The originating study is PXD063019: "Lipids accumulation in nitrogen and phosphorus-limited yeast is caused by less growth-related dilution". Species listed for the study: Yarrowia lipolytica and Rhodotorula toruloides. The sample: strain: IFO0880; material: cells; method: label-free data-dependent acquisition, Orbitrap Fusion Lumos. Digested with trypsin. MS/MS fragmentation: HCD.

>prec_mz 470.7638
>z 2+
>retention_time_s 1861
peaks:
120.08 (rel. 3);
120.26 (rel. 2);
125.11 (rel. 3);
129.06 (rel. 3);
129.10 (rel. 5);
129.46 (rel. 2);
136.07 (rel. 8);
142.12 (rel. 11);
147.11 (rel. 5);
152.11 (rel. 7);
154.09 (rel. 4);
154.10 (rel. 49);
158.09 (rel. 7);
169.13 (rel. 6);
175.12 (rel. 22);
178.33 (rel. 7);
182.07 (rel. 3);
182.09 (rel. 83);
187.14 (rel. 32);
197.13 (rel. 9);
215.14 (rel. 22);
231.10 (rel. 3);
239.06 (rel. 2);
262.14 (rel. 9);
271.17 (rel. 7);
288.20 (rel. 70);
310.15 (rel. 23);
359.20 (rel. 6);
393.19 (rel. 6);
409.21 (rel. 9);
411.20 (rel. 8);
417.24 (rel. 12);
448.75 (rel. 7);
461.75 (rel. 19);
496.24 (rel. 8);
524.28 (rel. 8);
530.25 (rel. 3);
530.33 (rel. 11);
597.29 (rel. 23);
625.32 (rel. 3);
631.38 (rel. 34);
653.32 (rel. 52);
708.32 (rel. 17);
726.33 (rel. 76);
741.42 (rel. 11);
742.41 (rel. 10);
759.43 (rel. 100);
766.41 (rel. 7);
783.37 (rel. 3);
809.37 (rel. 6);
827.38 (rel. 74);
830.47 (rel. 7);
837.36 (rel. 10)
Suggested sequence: unknown